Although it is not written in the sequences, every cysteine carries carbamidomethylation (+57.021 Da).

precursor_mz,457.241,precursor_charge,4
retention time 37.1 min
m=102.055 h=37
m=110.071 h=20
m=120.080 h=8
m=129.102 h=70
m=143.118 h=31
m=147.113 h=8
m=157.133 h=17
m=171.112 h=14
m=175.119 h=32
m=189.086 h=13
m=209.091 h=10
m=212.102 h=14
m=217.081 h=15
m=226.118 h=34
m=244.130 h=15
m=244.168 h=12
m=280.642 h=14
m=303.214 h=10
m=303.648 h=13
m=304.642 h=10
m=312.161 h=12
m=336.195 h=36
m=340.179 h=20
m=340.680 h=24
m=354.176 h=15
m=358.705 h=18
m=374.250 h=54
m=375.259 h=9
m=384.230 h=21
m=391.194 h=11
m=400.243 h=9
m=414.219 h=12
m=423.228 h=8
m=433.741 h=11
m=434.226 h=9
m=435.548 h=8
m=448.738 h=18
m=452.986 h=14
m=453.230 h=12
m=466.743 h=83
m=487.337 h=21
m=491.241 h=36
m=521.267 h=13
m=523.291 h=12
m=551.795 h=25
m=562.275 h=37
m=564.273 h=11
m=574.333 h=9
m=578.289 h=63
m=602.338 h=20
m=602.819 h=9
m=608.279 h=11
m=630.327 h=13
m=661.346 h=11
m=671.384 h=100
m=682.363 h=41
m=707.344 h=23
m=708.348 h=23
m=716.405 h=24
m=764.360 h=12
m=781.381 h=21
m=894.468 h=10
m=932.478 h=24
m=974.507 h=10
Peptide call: KVHEETGISENDIAKR (confident, 99%)
Monoisotopic mass: 1824.9330 Da; Share of listed intensity explained: 34%; Observed mass: 1824.935 Da
Peak assignments:
102.055,Imm-E
110.071,Imm-H
175.119,y1
244.168,y4^2+
303.214,y2
303.648,b5-NH3^2+
312.161,b5^2+
358.705,y6^2+
374.250,y3
391.194,b7^2+
414.219,y7-H2O^2+
423.228,y7^2+
452.986,p-NH3^4+
466.743,y8^2+
487.337,y4
551.795,y10^2+
716.405,y6
764.360,b7-NH3
781.381,b7
894.468,b8
932.478,y8

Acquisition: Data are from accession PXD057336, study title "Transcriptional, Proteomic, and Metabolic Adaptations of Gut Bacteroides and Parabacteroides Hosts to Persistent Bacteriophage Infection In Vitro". The peptides result from digestion with trypsin. Tandem mass spectra were obtained on Orbitrap Exploris 480 by means of HCD fragmentation.